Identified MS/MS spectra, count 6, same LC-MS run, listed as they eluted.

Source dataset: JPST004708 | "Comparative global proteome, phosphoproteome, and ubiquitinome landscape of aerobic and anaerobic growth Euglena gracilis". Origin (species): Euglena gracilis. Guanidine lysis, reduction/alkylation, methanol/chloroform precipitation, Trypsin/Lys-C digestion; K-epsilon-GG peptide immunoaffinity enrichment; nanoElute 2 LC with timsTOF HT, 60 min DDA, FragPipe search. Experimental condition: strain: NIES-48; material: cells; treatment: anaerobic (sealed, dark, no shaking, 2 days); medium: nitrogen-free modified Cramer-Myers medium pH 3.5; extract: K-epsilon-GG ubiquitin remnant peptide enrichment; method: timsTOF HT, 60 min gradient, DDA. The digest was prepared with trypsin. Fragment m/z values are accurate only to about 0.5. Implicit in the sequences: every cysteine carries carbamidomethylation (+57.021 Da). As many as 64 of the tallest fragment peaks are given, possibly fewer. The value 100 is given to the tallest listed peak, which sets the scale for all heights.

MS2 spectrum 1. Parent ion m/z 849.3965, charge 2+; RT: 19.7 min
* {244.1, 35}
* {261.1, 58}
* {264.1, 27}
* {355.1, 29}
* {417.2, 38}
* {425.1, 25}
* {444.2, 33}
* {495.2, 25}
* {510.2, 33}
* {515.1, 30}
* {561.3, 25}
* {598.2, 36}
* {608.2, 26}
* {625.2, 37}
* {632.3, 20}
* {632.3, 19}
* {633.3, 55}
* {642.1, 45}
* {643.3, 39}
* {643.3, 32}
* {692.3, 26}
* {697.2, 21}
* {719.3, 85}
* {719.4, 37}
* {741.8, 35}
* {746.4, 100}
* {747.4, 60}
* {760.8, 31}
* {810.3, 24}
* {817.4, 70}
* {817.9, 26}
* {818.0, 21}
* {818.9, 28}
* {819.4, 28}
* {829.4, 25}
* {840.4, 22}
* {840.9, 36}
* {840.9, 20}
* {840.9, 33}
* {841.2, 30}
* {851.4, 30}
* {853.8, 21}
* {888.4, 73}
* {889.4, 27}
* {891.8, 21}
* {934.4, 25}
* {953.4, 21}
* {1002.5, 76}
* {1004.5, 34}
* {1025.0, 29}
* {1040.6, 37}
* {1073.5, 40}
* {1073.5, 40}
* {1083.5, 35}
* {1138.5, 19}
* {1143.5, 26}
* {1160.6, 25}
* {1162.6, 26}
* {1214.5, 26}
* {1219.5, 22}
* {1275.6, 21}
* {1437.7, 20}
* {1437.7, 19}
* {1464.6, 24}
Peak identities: 561.3 y5; 632.3 y6 +A; 746.4 y7 +N; 817.4 y8 +A; 888.4 y9 +A; 1002.5 y10 +N; 1073.5 y11 +A; 1160.6 y12 +S; 1437.7 y15 +YGG; 719.3 y15(2+); 261.1 b2 +IM(ox); 625.2 b6; 810.3 b8 +AN; 1143.5 y12-17; 608.2 b6-17; 934.4 b10-18; 510.2 a5; 840.9 precursor-18(2+); 747.4 y7 iso1; 889.4 y9 iso1
Suggested sequence: IM(ox)YGGSANAANADSLAR
Assignment confidence: very strong
Formula: C69H112N22O26S
Source protein: Triosephosphate isomerase (TIM, Q6VEG5)
Residues: 311-327
Order not shown by the fragments: I1-M2, Y3-G5, D13-R17

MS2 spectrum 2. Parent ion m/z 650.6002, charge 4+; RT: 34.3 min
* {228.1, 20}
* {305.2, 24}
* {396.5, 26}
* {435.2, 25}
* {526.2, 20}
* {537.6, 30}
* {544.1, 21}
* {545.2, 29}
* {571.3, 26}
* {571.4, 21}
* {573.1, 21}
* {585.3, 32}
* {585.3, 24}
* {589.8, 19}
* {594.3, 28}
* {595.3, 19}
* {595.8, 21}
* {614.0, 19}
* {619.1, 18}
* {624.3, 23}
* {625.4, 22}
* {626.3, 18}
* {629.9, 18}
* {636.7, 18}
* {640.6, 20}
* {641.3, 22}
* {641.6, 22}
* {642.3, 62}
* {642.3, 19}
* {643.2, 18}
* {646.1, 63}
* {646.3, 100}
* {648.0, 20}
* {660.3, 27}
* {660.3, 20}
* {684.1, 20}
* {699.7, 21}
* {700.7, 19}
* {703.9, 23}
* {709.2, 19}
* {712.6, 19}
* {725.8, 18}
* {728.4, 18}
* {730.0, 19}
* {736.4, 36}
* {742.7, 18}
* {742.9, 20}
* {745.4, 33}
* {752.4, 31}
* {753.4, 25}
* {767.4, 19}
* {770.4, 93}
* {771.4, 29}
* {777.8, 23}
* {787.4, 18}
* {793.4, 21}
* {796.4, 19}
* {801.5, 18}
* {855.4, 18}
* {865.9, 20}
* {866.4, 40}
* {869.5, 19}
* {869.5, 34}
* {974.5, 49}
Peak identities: 305.2 y3 +TGK; 642.3 y6 +SHI; 770.4 y7 +Q; 869.5 y8 +V; 641.6 y12(2+); 742.7 y14(2+) +AM; 594.3 b11(2+); 745.4 b14(2+) +MLG; 801.5 b15(2+) +L; 866.4 b16(2+) +E; 624.3 y6-18; 646.3 precursor-18(4+); 771.4 y7 iso1
Suggested sequence: EIKNGRLAM(ox)SAMLGLEVQSHITGK
Assignment confidence: strong
Other possibilities: EIKNGRLAMSAM(ox)LGLEVQSHITGK - very weak
These differ only in where the modification sits.
Formula: C110H191N33O35S2
Source protein: Chloroplast light-harvesting complex I protein (Lhca5, A8HPC6)
Residues: 136-159
Order not shown by the fragments: E1-S10, L13-G14, S19-I21, T22-K24

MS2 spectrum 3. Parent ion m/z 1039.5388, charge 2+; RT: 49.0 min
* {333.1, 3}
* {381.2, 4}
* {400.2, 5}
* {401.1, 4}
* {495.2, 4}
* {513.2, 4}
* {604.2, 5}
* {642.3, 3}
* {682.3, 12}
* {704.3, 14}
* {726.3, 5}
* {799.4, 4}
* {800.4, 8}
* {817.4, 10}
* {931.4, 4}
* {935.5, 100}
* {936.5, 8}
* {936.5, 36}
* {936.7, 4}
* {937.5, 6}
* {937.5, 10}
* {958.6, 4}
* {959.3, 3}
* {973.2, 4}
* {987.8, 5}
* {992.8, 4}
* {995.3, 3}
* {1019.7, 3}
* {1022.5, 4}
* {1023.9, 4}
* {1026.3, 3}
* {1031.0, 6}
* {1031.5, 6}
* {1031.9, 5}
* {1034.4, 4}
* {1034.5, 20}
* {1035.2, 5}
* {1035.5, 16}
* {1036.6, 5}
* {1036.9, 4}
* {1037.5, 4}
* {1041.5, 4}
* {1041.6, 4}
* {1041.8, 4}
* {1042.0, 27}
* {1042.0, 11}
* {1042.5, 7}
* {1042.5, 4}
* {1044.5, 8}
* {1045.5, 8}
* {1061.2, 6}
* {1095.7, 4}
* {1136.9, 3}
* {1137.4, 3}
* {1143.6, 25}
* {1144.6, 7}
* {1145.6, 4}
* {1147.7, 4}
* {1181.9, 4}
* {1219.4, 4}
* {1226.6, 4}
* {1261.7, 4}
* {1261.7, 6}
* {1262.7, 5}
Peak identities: 333.1 y3 +GEK; 682.3 y6 +SVY; 935.5 y9 +PGV; 1034.5 y10 +V; 1147.7 y11 +L; 1261.7 y12 +N; 704.3 b7; 817.4 b8 +L; 931.4 b9 +N; 1044.5 b10 +L; 1143.6 b11 +V; 799.4 b8-18; 800.4 b8-17; 936.5 y9 iso1; 1144.6 b11 iso1; 1262.7 y12 iso1
Suggested sequence: SEDSLATLNLVPGVSVYGEK
Assignment confidence: strong
Formula: C91H148N22O33
Order not shown by the fragments: S1-T7, P12-V14, S15-Y17, G18-K20

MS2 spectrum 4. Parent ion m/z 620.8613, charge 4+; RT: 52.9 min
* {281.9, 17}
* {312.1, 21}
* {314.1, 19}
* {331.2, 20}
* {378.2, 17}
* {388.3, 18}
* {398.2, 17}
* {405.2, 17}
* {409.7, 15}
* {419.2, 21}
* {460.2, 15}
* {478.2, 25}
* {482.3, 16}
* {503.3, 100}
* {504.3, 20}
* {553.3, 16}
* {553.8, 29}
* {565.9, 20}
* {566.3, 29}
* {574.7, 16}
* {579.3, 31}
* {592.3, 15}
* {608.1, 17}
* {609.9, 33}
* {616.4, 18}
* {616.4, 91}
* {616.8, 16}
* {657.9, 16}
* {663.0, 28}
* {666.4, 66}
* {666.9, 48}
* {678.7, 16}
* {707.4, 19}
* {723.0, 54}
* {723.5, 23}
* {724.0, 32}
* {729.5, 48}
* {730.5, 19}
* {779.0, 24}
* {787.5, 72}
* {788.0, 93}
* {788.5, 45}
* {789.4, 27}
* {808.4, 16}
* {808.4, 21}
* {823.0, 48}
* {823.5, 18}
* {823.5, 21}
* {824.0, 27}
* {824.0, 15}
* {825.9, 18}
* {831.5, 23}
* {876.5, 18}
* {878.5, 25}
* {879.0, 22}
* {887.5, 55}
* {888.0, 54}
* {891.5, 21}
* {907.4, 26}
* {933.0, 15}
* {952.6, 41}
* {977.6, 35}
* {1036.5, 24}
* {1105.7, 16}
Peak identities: 388.3 y3 +LKK; 503.3 y4 +D; 616.4 y5 +I; 729.5 y6 +I; 977.6 y8 +FT; 1105.7 y9 +K; 553.3 y9(2+); 609.9 y10(2+) +L; 666.4 y11(2+) +L; 723.0 y12(2+) +L; 788.0 y13(2+) +E; 823.0 y14(2+) +A; 887.5 y15(2+) +E; 331.2 b3 +TKT; 478.2 b4 +F; 579.3 b5 +T; 707.4 b6 +Q; 907.4 b8 +EA; 1036.5 b9 +E; 825.9 b14(2+); 876.5 b15(2+) +T; 933.0 b16(2+) +I; 314.1 b3-17; 460.2 b4-18; 566.3 b10-18(2+); 808.4 a7; 504.3 y4 iso1; 730.5 y6 iso1
Suggested sequence: TKTFTQEAELLLKFTIIDLKK
Assignment confidence: very strong
Formula: C116H194N26O33
Source protein: ATP synthase subunit alpha, chloroplastic (atpA, P30392)
Residues: 479-499
Order not shown by the fragments: T1-T3, L19-K21

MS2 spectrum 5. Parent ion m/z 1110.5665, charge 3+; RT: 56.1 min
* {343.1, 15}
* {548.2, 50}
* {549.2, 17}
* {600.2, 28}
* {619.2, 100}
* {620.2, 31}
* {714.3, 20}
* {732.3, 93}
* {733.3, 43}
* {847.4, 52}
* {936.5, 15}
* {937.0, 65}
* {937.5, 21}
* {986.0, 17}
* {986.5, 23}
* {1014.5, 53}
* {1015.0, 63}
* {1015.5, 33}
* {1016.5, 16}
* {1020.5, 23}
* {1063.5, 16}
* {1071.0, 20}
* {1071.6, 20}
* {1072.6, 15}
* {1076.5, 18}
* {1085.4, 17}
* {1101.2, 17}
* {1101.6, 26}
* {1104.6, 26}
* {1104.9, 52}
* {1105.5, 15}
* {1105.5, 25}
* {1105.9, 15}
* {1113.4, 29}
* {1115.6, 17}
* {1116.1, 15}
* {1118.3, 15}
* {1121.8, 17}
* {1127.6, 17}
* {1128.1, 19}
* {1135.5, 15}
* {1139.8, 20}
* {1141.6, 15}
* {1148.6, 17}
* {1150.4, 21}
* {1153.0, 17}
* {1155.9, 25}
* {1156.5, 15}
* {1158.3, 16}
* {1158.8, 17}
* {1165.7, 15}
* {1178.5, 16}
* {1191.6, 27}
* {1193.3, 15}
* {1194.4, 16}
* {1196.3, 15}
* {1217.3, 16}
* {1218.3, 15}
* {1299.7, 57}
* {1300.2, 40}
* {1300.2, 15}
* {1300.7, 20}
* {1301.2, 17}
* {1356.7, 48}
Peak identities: 1121.8 y9; 937.0 y16(2+); 986.5 y17(2+) +V; 1015.0 y18(2+) +G; 1071.0 y19(2+) +L; 1128.1 y20(2+) +I; 1299.7 y23(2+) +DTQ; 1020.5 y27(3+); 1063.5 y28(3+) +E; 548.2 b5; 619.2 b6 +A; 732.3 b7 +L; 847.4 b8 +D; 1076.5 b10 +TQ; 714.3 b7-18; 1191.6 y21(2+) or y10-17; 549.2 b5 iso1; 620.2 b6 iso1; 733.3 b7 iso1
Suggested sequence: AAEFEALDTQILGVSVDSQFSHLAWIQTPR
Assignment confidence: strong
Formula: C150H229N39O47
Source protein: thioredoxin-dependent peroxiredoxin (prx2, W8VVL3)
Residues: 195-224
Order not shown by the fragments: F4-E5, T9-Q10, S15-S21, H22-R30

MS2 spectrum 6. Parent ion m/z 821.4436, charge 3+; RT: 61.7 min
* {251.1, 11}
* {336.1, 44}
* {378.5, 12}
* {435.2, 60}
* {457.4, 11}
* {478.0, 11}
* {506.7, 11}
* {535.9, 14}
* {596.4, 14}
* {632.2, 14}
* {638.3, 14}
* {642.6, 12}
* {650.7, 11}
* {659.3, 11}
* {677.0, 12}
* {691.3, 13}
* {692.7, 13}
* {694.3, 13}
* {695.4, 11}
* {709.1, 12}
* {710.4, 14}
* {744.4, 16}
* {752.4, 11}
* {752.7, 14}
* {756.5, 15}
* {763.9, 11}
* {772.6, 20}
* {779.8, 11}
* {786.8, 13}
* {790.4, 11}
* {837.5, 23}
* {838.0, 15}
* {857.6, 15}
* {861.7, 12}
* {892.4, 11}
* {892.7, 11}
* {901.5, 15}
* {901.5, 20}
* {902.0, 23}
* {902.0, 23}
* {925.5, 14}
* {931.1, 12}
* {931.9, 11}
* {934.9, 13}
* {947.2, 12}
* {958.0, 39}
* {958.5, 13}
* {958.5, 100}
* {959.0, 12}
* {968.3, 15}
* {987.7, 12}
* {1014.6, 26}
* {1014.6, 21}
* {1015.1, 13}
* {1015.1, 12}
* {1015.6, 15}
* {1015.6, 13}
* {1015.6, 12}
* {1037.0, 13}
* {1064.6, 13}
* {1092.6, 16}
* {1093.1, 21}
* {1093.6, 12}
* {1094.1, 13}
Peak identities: 659.3 y12(2+); 744.4 y14(2+) +VA; 901.5 y18(2+); 958.5 y19(2+) +I; 1014.6 y20(2+) +L; 1092.6 y22(2+) +GV; 336.1 b3 +DYG; 435.2 b4 +V; 790.4 b7 +LIE; 1037.0 b20(2+); 251.1 a2
Suggested sequence: DYGVLIEGAGVALRGLFIIDGEGK
Assignment confidence: strong
Formula: C112H180N28O34
Source protein: thioredoxin-dependent peroxiredoxin (prx1, W8VZ53)
Residues: 111-134
Order not shown by the fragments: D1-Y2, G8-G10, V11-A12, L13-D20, G21-K24